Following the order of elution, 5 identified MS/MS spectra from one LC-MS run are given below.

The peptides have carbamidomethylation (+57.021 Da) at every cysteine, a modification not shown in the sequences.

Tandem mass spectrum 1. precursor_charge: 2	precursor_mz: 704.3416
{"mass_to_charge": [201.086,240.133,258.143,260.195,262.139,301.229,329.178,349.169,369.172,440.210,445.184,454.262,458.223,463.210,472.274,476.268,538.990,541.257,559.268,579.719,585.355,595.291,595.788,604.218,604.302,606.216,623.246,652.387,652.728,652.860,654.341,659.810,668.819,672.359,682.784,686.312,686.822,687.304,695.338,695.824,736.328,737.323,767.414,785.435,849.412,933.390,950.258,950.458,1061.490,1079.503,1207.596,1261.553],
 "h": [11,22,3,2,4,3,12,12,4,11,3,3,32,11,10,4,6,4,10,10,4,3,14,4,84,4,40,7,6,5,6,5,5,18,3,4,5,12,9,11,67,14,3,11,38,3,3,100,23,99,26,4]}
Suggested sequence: AEKETILCNSDK
Confidence: confident, 99%
Modified residues: only the fixed ones | Precursor error: -1.8 ppm | Intensity explained: 87% | Bond coverage: 11 of 11 | Organism: Homo sapiens | Neutral mass: 1406.669 Da
Ions assigned: b2 (201.086), internal-EK-H2O (240.133), internal-EK (258.143), y2 (262.139), b3 (329.178), y3 (349.169), b4-H2O (440.210), b4 (458.223), y4 (463.210), internal-KETI (472.274), b5-H2O (541.257), b5 (559.268), y10-H2O 2+ (595.291), y10-NH3 2+ (595.788), y10 2+ (604.302), y5-NH3 (606.216), y5 (623.246), b6-H2O (654.341), y11-H2O 2+ (659.810), y11 2+ (668.819), b6 (672.359), precursor-H2O 2+ (695.338), precursor-NH3 2+ (695.824), y6 (736.328), b7 (785.435), y7 (849.412), y8 (950.458), y9-H2O (1061.490), y9 (1079.503), y10 (1207.596), b11 (1261.553)

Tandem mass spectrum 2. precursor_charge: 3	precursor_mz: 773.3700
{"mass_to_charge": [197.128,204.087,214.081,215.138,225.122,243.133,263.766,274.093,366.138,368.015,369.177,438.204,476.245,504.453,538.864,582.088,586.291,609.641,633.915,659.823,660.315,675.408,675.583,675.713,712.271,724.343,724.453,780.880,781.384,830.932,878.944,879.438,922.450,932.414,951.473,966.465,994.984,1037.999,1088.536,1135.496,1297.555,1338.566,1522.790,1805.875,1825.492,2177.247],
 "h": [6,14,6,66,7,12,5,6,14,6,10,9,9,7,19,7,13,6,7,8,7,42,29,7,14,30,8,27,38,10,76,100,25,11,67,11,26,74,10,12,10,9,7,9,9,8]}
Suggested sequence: ELSGSSPVLEETHPAHQQGASR as its M+1 isotope
Confidence: fairly confident, 90%
Modified residues: none | Intensity explained: 63% | Bond coverage: 8 of 21 | Organism: Homo sapiens | Neutral mass: 2317.088 Da (M+1 peak)
Ions assigned: internal-PV (197.128), a2 (215.138), b2-H2O (225.122), b2 (243.133), b4-H2O (369.177), y9 2+ (476.245), y11-H2O 2+ (586.291), y12 2+ (659.823), y13 2+ (724.343), y14 2+ (780.880), y14 2+ iso1 (781.384), y16 2+ (878.944), y16 2+ iso1 (879.438), y17 2+ (922.450), y9 (951.473), y20 2+ (1037.999), y10 (1088.536)

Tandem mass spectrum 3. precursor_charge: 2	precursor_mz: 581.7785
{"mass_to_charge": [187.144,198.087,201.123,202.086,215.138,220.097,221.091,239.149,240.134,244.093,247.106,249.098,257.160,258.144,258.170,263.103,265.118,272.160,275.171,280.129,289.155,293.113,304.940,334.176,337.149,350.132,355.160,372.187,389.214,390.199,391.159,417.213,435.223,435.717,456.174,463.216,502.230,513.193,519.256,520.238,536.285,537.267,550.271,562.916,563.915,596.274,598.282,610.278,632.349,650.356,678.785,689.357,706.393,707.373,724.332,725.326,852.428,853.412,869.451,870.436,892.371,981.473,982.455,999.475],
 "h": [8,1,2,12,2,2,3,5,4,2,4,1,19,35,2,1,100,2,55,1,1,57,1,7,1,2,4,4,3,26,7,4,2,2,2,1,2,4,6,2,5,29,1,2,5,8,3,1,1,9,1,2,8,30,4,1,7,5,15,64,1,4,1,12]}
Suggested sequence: YEYGIFN[Deamidated]QK
Confidence: confident, 99%
Modified residues: deamidation on N7 | Precursor error: +7.1 ppm | Intensity explained: 79% | Bond coverage: 7 of 8 | Organism: Homo sapiens | Neutral mass: 1161.542 Da
Ions assigned: internal-YG (221.091), internal-N[Deamidated]Q (244.093), y2-H2O (257.160), y2-NH3 (258.144), internal-FN[Deamidated] (263.103), a2 (265.118), y2 (275.171), b2 (293.113), internal-YGI (334.176), internal-EYG (350.132), y3-H2O (372.187), y3 (390.199), internal-FN[Deamidated]Q (391.159), y7 2+ (435.717), b3 (456.174), internal-EYGI (463.216), b4 (513.193), y4-H2O (519.256), y4-NH3 (520.238), y4 (537.267), y5 (650.356), y6 (707.373), y7-NH3 (853.412), y7 (870.436), y8-H2O (981.473), y8-NH3 (982.455), y8 (999.475)

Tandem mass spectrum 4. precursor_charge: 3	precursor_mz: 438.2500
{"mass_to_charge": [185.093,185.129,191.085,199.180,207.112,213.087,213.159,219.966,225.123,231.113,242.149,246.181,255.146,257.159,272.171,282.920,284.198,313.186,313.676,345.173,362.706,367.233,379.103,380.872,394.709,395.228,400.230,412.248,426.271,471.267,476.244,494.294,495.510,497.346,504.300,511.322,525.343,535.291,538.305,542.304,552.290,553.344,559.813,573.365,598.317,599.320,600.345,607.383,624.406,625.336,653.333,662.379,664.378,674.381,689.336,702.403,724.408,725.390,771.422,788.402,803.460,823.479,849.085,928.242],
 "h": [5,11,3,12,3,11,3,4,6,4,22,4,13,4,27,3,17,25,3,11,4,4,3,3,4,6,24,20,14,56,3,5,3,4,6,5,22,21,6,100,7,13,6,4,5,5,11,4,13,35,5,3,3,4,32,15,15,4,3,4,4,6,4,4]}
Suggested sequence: LQALVVM[Oxidation]AAQPR
Confidence: confident, 99%
Modified residues: oxidation on M7 | Precursor error: -3.9 ppm | Intensity explained: 61% | Bond coverage: 9 of 11 | Organism: Homo sapiens | Neutral mass: 1311.728 Da
Ions assigned: internal-AL (185.129), internal-LV (213.159), b2-NH3 (225.123), b2 (242.149), y2-NH3 (255.146), y2 (272.171), internal-ALV (284.198), b3 (313.186), y6 2+ (345.173), y7-CH4SO 2+ (362.706), y7 2+ (394.709), y3 (400.230), b4 (426.271), y4 (471.267), a5 (497.346), b5 (525.343), y5 (542.304), b6-NH3 (607.383), b6 (624.406), y6 (689.336), y7-CH4SO (724.408), y7 (788.402), y8-CH4SO (823.479)

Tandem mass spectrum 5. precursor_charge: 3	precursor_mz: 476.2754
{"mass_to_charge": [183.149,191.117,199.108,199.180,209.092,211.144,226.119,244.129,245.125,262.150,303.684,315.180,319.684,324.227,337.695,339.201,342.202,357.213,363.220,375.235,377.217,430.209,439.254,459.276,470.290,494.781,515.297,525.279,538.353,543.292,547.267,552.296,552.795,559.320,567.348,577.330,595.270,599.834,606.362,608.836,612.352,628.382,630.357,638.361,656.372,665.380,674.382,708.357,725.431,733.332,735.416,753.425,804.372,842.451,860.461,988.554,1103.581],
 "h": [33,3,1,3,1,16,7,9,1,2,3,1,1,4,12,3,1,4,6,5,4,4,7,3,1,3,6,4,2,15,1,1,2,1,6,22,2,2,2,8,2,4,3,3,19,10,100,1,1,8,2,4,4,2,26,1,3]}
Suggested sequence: PLLDKWPTTLSR
Confidence: confident, 99%
Modified residues: none | Precursor error: +4.5 ppm | Intensity explained: 82% | Bond coverage: 9 of 11 | Organism: Homo sapiens | Neutral mass: 1425.804 Da
Ions assigned: a2 (183.149), internal-PT (199.108), b2 (211.144), internal-DK (244.129), y2-NH3 (245.125), y2 (262.150), internal-KW (315.180), b3 (324.227), y6 2+ (337.695), internal-LLD (342.202), internal-LDK (357.213), y3 (375.235), b6 2+ (377.217), internal-DKW (430.209), b4 (439.254), y8 2+ (494.781), y9-H2O 2+ (543.292), y9 2+ (552.296), y5-H2O (559.320), b5 (567.348), y5 (577.330), y10-H2O 2+ (599.834), y10 2+ (608.836), y6-H2O (656.372), y11 2+ (665.380), y6 (674.382), a6 (725.431), b6-H2O (735.416), b6 (753.425), y7-H2O (842.451), y7 (860.461), y8 (988.554), y9 (1103.581)

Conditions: Organism(s): Homo sapiens. Conditions of this sample: material: exosomes (extracellular vesicles) from AML blasts; clinical group: acute myeloid leukemia; method: LC-MS/MS, Q Exactive. Enzyme used for proteolysis: trypsin. Fragmented by HCD.